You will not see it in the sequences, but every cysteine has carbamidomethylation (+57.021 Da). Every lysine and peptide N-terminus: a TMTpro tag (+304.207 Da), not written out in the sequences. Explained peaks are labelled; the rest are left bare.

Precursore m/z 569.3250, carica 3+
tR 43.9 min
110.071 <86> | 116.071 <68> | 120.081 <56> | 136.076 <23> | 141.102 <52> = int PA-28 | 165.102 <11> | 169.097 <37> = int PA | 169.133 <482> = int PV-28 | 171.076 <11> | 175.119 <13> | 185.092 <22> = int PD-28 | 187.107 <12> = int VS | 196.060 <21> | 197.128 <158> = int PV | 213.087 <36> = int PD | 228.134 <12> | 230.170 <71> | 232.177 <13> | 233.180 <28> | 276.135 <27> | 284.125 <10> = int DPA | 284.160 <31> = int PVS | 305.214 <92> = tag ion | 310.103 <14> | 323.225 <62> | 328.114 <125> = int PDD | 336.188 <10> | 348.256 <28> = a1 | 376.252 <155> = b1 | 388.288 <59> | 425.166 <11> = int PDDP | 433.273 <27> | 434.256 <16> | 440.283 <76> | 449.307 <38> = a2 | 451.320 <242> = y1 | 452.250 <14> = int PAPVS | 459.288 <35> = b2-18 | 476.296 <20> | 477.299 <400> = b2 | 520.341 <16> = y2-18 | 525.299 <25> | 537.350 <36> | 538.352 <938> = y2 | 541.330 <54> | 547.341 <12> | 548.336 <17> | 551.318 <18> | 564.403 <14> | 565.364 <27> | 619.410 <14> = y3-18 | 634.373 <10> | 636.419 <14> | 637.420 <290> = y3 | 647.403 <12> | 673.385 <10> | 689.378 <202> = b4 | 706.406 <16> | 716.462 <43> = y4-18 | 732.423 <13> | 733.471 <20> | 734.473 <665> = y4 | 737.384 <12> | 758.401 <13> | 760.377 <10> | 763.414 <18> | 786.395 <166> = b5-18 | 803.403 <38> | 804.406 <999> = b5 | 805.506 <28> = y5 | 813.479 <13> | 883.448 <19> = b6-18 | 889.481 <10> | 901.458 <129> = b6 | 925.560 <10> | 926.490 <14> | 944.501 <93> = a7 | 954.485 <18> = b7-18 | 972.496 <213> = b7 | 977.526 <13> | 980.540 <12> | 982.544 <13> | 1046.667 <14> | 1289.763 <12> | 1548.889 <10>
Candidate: ATPDDPAPVSK
Conf.: 0.99
Modified residues: only the fixed ones | Mass error: -0.7 ppm | Backbone bonds with an ion: 9 of 10 | Precursor neutral mass: 1704.953 Da

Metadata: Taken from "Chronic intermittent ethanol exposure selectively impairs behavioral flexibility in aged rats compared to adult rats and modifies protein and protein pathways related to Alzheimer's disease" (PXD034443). Sample from Rattus norvegicus. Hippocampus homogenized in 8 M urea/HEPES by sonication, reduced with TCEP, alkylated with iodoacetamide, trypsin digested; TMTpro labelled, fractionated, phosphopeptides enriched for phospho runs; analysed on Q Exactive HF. Recorded for this sample: material: hippocampus; time: young adult (8 weeks old at start); tmt mix: ethanol gavage and water gavage rats; fraction: 19. Digested with trypsin. Note that the instrument was Q Exactive HF.